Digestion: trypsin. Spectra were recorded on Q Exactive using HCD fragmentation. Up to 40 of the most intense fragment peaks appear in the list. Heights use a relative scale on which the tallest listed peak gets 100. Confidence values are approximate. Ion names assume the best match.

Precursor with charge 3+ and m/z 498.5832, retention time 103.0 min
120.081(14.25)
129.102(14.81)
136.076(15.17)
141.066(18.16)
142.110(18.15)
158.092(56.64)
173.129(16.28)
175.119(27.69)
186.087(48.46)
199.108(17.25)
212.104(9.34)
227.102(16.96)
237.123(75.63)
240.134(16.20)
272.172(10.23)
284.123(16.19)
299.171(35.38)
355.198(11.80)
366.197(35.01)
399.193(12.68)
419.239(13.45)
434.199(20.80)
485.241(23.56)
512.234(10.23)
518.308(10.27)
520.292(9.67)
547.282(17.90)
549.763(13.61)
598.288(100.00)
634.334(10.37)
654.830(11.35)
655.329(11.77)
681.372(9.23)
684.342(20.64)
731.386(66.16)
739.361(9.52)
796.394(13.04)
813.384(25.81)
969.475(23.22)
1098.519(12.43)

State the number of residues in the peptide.
It has 14 residues.

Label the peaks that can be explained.
175.119 = y1, 434.199 = y4, 547.282 = y5, 684.342 = y6, 813.384 = y7, 969.475 = y9, 485.241 = y9^2+, 1098.519 = y10, 549.763 = y10^2+, 598.288 = y11^2+, 399.193 = y11^3+, 654.830 = y12^2+, 186.087 = b2, 299.171 = b3, 158.092 = a2, 199.108 = int. PE-CO, 227.102 = int. PE, 284.123 = int. PEG, 512.234 = int. PEGVE, 655.329 = y12^2+ isotope

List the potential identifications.
#1 NALPEGVEHLSGDR (prob. 99%)